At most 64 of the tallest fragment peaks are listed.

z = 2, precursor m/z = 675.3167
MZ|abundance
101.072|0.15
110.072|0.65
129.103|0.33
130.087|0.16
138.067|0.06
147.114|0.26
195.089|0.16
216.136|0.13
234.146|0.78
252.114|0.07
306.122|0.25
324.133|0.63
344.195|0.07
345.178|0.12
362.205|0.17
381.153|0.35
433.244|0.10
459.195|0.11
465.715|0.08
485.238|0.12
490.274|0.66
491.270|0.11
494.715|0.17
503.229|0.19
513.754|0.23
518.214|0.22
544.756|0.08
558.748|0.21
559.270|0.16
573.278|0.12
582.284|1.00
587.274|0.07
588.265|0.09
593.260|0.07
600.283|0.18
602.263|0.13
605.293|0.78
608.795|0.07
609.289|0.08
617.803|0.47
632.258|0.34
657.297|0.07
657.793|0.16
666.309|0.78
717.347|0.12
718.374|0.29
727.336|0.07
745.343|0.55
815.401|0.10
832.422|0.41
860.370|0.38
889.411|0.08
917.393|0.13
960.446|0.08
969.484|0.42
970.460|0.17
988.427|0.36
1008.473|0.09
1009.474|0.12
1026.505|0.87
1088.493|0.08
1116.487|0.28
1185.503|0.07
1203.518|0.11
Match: DAHGHNLDGAQSK (99%)
Modifications: none
Monoisotopic mass: 1348.6120 Da
Explained intensity: 86%
Backbone bonds with an ion: 12 of 12
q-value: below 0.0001
Observed mass: 1348.619 Da
Order not fixed by the main ion series: none
Matched peaks: 582.284 [y(11)(2+)]; 1026.505 [y(10)]; 605.293 [y(6)]; 234.146 [y(2)]; 666.309 [precursor-H2O(2+)]; 110.072 [H immonium]; 324.133 [b(3)]; 745.343 [b(7)]; 617.803 [y(12)(2+)]; 969.484 [y(9)]; 832.422 [y(8)]; 860.370 [b(8)]; 988.427 [b(10)]; 381.153 [b(4)]; 632.258 [b(6)]; 129.103 [y(1)-H2O]; 718.374 [y(7)]; 1116.487 [b(11)]; 147.114 [y(1)]; 306.122 [b(3)-H2O]; 513.754 [y(10)(2+)]; 518.214 [b(5)]; 558.748 [b(11)(2+)]; 494.715 [b(10)(2+)]; 362.205 [y(3)]; 130.087 [y(1)-NH3]; 195.089 [int HG]; 101.072 [Q immonium]; 917.393 [b(9)]; 602.263 [b(12)(2+)]; 216.136 [y(2)-H2O]; 485.238 [y(9)(2+)]; 1009.474 [y(10)-NH3]; 573.278 [y(11)-H2O(2+)]; 345.178 [y(3)-NH3]; 717.347 [a(7)]; 459.195 [b(9)(2+)]; 1203.518 [b(12)]; 433.244 [y(4)]; 815.401 [y(8)-NH3]; 588.265 [y(6)-NH3]; 1088.493 [a(11)]; 609.289 [y(12)-NH3(2+)]; 593.260 [b(12)-H2O(2+)]; 727.336 [b(7)-H2O]; 344.195 [y(3)-H2O]; 608.795 [y(12)-H2O(2+)]; 1185.503 [b(12)-H2O]

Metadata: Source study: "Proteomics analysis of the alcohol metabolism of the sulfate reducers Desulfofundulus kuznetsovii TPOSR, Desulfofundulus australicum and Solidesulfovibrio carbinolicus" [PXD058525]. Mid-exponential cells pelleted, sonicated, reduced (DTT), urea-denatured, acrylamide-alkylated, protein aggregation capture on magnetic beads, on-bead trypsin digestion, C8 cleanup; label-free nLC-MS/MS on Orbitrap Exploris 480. Proteolysis: trypsin. Mass spectrometer Orbitrap Exploris 480, fragmentation HCD.